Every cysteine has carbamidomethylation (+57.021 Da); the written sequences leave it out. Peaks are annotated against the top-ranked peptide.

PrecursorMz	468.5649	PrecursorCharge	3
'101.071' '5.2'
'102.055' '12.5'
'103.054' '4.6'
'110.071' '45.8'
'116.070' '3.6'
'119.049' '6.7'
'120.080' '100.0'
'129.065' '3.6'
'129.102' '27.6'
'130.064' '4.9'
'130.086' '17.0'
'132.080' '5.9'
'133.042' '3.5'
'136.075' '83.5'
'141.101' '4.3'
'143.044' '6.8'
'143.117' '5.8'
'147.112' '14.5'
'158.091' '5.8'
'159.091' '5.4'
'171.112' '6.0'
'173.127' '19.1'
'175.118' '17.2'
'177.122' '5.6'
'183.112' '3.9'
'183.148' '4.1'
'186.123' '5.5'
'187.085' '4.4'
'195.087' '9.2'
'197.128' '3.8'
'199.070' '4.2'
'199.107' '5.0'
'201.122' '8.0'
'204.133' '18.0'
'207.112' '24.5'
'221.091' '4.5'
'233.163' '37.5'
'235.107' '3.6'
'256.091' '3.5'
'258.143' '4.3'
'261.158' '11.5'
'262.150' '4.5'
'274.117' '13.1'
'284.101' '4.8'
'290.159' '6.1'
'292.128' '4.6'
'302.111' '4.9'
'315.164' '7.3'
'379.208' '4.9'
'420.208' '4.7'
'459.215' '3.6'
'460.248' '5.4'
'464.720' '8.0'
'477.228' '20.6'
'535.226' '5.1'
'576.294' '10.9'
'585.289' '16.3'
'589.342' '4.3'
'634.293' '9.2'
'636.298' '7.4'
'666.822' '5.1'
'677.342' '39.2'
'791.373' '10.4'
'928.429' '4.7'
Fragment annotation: 147.112 -> y(1) +K; 791.373 -> y(7); 928.429 -> y(8) +H; 464.720 -> y(8)^2+; 585.289 -> y(11)^2+ +GAI; 666.822 -> y(12)^2+ +Y; 235.107 -> b(2) +AY; 292.128 -> b(3) +G; 129.102 -> y(1)-18; 130.086 -> y(1)-17; 258.143 -> y(2)-18; 274.117 -> b(3)-18; 207.112 -> a(2); 379.208 -> int GAIH; 102.055 -> imm(E); 110.071 -> imm(H); 136.075 -> imm(Y)
Assignment: AYGAIHGLEESEK
Match confidence: confident
PTMs: none; Matched intensity: 39%; Bonds covered: 6 of 12; Measured neutral mass: 1402.673 Da

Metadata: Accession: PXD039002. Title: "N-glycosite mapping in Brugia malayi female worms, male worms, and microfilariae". The origin of the sample is Brugia malayi. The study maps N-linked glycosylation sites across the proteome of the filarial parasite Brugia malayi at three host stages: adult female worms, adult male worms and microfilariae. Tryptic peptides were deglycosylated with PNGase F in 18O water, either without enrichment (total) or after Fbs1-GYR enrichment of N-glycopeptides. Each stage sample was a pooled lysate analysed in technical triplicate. Proteins were digested with trypsin. How were the spectra acquired? On Q Exactive, using HCD.